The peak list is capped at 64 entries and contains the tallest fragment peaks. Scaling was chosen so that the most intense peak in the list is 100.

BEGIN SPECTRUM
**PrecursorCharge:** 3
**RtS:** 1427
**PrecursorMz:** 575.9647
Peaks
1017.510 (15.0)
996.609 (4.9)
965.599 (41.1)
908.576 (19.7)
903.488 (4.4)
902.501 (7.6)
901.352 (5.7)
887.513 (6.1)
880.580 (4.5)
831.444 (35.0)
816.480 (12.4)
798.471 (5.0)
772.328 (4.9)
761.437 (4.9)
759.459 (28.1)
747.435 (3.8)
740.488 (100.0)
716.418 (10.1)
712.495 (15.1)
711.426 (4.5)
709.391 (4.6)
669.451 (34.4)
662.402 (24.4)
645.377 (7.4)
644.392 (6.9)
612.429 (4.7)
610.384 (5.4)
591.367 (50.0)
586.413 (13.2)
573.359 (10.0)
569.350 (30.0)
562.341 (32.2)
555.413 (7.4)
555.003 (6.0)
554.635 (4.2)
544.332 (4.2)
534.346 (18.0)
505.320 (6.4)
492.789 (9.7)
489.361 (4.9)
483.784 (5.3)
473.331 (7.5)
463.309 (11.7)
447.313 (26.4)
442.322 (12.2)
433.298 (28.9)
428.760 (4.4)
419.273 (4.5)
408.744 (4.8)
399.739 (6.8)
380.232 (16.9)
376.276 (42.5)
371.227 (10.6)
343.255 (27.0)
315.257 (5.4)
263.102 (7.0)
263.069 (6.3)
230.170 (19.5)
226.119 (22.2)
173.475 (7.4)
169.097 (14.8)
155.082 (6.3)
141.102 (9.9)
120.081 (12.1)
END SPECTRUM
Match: (+229.16)-LPEFDADM(+15.99)DAK(+229.16) - 99%
Mods: a TMT 6/10/11-plex tag on the N-terminus, oxidation on M8 and a TMT 6/10/11-plex tag on K11 | Molecular formula: C70[13C]8H122N14[15N]2O25S | Calculated monoisotopic mass: 1724.8697 Da | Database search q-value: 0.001 | Protein match: ACT domain-containing protein (CHLRE_18g749447v5, A0A2K3CNJ5) | Taxon: Chlamydomonas reinhardtii | Observed mass: 1724.872 Da | Residues the ladder does not order: P2-E3, A6-D7
Annotation: 376.276 = y1 +K(+229.16), 447.313 = y2 +A, 562.341 = y3 +D, 343.255 = b1 +(+229.16)-L, 569.350 = b3 +PE, 716.418 = b4 +F, 831.444 = b5 +D, 1017.510 = b7 +AD, 544.332 = y3-H2O, 645.377 = y4-CH4SO, 315.257 = a1, 554.635 = prec-CH4SO^3, 120.081 = imm(F), 230.170 = cleaved tag
Probable second peptide in the scan: (+229.16)-LVLGGAPAGPAGTGK(+229.16) (3+, m/z 575.35): 433.298 = y2, 442.322 = b2, 534.346 = y3, 591.367 = y4, 612.429 = b4, 662.402 = y5, 669.451 = b5, 740.488 = b6, 759.459 = y6, 816.480 = y7, 887.513 = y8, 908.576 = b8, 965.599 = b9

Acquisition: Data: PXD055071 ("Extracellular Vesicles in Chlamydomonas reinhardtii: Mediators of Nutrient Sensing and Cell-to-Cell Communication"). Sample from Chlamydomonas reinhardtii. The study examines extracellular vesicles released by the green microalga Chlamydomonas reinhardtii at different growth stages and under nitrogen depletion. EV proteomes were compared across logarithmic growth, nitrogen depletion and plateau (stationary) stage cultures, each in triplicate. Conditions of this sample: material: extracellular vesicles from culture medium. The proteins were cleaved with trypsin. Fragmentation by HCD; spectra measured on Orbitrap Fusion.